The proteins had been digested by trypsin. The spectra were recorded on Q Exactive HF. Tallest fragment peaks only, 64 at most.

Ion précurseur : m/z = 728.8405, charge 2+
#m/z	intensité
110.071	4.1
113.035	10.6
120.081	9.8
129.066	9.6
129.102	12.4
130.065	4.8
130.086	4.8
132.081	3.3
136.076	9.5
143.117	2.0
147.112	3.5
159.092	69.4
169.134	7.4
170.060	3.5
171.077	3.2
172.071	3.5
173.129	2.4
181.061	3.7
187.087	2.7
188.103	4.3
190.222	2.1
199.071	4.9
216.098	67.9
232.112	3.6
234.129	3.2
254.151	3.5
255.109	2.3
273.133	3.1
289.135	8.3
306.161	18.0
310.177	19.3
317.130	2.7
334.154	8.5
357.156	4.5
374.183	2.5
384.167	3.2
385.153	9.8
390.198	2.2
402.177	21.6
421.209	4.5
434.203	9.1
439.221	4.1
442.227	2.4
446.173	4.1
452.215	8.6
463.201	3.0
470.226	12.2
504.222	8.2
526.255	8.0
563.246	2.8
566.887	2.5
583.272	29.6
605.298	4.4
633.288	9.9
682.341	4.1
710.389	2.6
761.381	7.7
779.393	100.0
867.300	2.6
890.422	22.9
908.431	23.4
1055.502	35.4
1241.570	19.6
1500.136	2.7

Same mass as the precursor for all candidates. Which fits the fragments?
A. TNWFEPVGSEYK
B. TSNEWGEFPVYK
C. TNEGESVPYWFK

A - TNWFEPVGSEYK. Looking at matched b and y ions, we get 13 for A, 2 for B and 4 for C.

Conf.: 99%
Assignments: 120.081 = immonium F, 129.102 = y1-H2O, 130.086 = y1-NH3, 136.076 = immonium Y, 147.112 = y1, 159.092 = immonium W, 188.103 = a2, 199.071 = b2-NH3, 216.098 = b2, 254.151 = int PVG, 306.161 = int WF-CO, 310.177 = y2, 334.154 = int WF, 374.183 = a3, 384.167 = b3-H2O, 385.153 = b3-NH3, 390.198 = y7++, 402.177 = b3, 421.209 = y3-H2O, 439.221 = y3, 463.201 = int WFE, 470.226 = int PVGSE, 526.255 = y4, 583.272 = y5, 633.288 = int PVGSEY, 682.341 = y6, 761.381 = y7-H2O, 779.393 = y7, 890.422 = y8-H2O, 908.431 = y8, 1055.502 = y9, 1241.570 = y10